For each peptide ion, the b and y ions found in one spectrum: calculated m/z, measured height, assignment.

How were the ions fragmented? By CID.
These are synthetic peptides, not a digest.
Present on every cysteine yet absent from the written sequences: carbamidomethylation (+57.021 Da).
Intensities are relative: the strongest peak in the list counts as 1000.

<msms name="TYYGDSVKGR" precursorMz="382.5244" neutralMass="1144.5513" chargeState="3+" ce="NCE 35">
<peak_mz>522.759 441.227 360.235 273.672 265.118</peak_mz>
<height>30 1000 60 10 110</height>
<assignment>"y9^2" "y8^2" "y3" "y5^2" "b2"</assignment>
</msms>

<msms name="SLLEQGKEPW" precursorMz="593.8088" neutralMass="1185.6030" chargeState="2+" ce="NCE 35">
<peak_mz>986.494 982.520 885.468 873.410 756.425 744.367 628.330 616.309 571.309 559.287 550.293 493.751 491.764 443.250 437.209 431.193 378.716 372.687 314.207 302.150 205.097 201.123</peak_mz>
<height>60 30 1000 150 130 120 30 260 340 80 170 450 310 150 50 80 10 20 100 840 60 80</height>
<assignment>"y8" "b9" "b8" "y7" "b7" "y6" "b6" "y5" "b5" "y4" "y9^2" "y8^2" "b9^2" "b4" "y7^2" "y3" "b7^2" "y6^2" "b3" "y2" "y1" "b2"</assignment>
</msms>

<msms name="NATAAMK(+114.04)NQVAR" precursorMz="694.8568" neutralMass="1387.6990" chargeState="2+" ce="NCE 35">
<peak_mz>1214.595 1203.626 1143.557 1102.579 1044.489 1031.542 960.504 916.431 829.464 802.388 637.835 607.801 602.317 587.326 560.250 551.793 516.274 480.756 473.283 429.209 415.236 401.697 358.172 345.224 287.135 246.156</peak_mz>
<height>170 110 220 510 150 820 890 90 870 260 670 20 1000 920 120 270 290 130 220 160 50 10 50 240 70 220</height>
<assignment>"b11" "y10" "b10" "y9" "b9" "y8" "y7" "b8" "y6" "b7" "y11^2" "b11^2" "y10^2" "y5" "b6" "y9^2" "y8^2" "y7^2" "y4" "b5" "y6^2" "b7^2" "b4" "y3" "b3" "y2"</assignment>
</msms>

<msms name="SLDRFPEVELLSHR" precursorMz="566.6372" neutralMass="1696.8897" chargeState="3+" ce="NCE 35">
<peak_mz>1186.610 1073.526 982.532 944.484 853.489 845.415 805.936 762.396 754.421 749.394 716.373 693.867 691.881 650.351 625.378 619.320 613.830 593.809 540.296 537.267 512.294 491.769 472.251 427.248 423.211 399.210 377.714 358.690 316.150 313.193 312.178 256.651 201.123 200.109 175.119</peak_mz>
<height>110 330 20 250 110 450 20 60 510 550 20 30 70 90 650 170 20 230 110 320 990 10 190 190 100 1000 90 50 20 150 120 60 60 20 70</height>
<assignment>"b10" "b9" "y8" "b8" "y7" "b7" "y13^2" "b13^2" "y6" "y12^2" "b6" "b12^2" "y11^2" "b11^2" "y5" "b5" "y10^2" "b10^2" "y9^2" "b9^2" "y4" "y8^2" "b4" "y7^2" "b7^2" "y3" "y6^2" "b6^2" "b3" "y5^2" "y2" "y4^2" "b2" "y3^2" "y1"</assignment>
</msms>

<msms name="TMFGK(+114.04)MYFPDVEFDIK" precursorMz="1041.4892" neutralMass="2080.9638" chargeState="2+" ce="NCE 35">
<peak_mz>1935.866 1849.883 1822.781 1707.755 1702.815 1645.793 1560.686 1431.644 1403.655 1332.575 1272.615 1217.548 1120.495 1109.551 990.965 973.427 968.436 962.483 925.445 911.894 865.430 851.911 823.400 810.364 750.403 679.323 651.335 522.292 375.224</peak_mz>
<height>40 10 90 30 30 20 70 90 430 50 490 20 530 610 30 330 20 1000 330 20 40 120 50 180 110 150 110 70 20</height>
<assignment>"b15" "y14" "b14" "b13" "y13" "y12" "b12" "b11" "y11" "b10" "y10" "b9" "b8" "y9" "y15^2" "b7" "b15^2" "y8" "y14^2" "b14^2" "y7" "y13^2" "y12^2" "b6" "y6" "b5" "y5" "y4" "y3"</assignment>
</msms>

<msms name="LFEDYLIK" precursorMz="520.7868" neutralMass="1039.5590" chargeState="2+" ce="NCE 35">
<peak_mz>927.482 894.461 781.377 780.414 651.371 536.344 505.229 464.245 390.202 373.281 261.160 260.197</peak_mz>
<height>120 40 250 1000 100 30 20 40 30 10 230 20</height>
<assignment>"y7" "b7" "b6" "y6" "y5" "y4" "b4" "y7^2" "b3" "y3" "b2" "y2"</assignment>
</msms>

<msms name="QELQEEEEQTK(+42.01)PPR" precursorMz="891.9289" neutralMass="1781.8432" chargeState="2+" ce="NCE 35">
<peak_mz>1525.749 1414.633 1412.665 1284.607 1244.528 1155.564 1143.480 1026.521 1015.421 897.479 886.379 827.900 768.436 763.378 757.336 756.347 640.378 628.294 539.330 499.251 371.193 369.224</peak_mz>
<height>10 610 30 60 80 70 60 80 50 20 10 430 80 50 30 10 130 30 170 40 70 1000</height>
<assignment>"y12" "b11" "y11" "y10" "b10" "y9" "b9" "y8" "b8" "y7" "b7" "y13^2" "y6" "y12^2" "b6" "b12^2" "y5" "b5" "y4" "b4" "b3" "y3"</assignment>
</msms>

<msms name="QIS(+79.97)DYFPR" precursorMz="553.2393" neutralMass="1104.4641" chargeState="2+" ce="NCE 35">
<peak_mz>977.413 931.360 864.329 834.307 697.330 687.239 582.303 524.175 489.210 432.668 419.240 409.148 272.172 242.150 175.119</peak_mz>
<height>30 10 190 50 70 40 210 70 110 50 670 200 1000 50 90</height>
<assignment>"y7" "b7" "y6" "b6" "y5" "b5" "y4" "b4" "y7^2" "y6^2" "y3" "b3" "y2" "b2" "y1"</assignment>
</msms>

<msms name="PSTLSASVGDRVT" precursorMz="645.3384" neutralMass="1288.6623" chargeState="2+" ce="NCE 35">
<peak_mz>1192.617 1170.611 1105.585 1071.543 1004.537 915.442 891.453 804.421 800.415 743.393 733.384 585.809 557.293 553.296 547.283 536.275 502.772 490.262 486.256 399.224 375.235 286.140 185.092</peak_mz>
<height>120 20 220 30 260 180 1000 560 30 70 640 650 100 30 600 370 20 90 100 120 200 100 20</height>
<assignment>"y12" "b12" "y11" "b11" "y10" "b10" "y9" "y8" "b9" "b8" "y7" "b12^2" "b6" "y11^2" "y5" "b11^2" "y10^2" "y4" "b5" "b4" "y3" "b3" "b2"</assignment>
</msms>

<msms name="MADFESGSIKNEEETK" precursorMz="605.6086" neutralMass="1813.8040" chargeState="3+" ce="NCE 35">
<peak_mz>842.389 806.870 784.333 749.331 675.823 611.302 594.223 567.786 539.275 318.112 248.160 203.085</peak_mz>
<height>580 1000 10 160 60 20 20 10 20 20 10 30</height>
<assignment>"y15^2" "y14^2" "b14^2" "y6" "y12^2" "y11^2" "b5" "y10^2" "y9^2" "b3" "y2" "b2"</assignment>
</msms>